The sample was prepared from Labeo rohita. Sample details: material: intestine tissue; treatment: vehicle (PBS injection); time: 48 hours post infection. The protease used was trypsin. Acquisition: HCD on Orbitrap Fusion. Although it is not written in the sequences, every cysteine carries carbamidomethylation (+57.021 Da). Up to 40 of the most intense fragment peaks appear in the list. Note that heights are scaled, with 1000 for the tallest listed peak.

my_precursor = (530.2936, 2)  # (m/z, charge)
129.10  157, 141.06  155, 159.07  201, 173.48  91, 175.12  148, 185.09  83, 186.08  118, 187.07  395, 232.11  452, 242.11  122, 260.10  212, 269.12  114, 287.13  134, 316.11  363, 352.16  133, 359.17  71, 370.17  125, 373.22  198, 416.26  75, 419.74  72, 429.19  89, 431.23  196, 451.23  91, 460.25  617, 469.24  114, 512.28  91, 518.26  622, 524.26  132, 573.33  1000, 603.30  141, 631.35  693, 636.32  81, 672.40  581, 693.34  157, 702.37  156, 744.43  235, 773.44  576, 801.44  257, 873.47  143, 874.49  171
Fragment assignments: 175.12 (y1), 373.22 (y3), 460.25 (y4), 573.33 (y5), 672.40 (y6), 773.44 (y7), 874.49 (y8), 186.08 (b3), 287.13 (b4), 269.12 (b4-H2O), 370.17 (b5-H2O), 469.24 (b6-H2O), 185.09 (internal-SP)
Proposed peptide: GGATTVLSPTR, probability 0.99
Matched intensity: 42% | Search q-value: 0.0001 | Source protein: Lamin-A-like protein (ROHU_016824, A0A498NJ74) | Species: Labeo rohita | Precursor neutral mass: 1058.573 Da
Likely co-fragmented peptide: CVVVGDGAVGK, 2+, precursor 530.78. Ions: 260.10 (b2), 359.17 (b3), 603.30 (y7), 702.37 (y8), 801.44 (y9)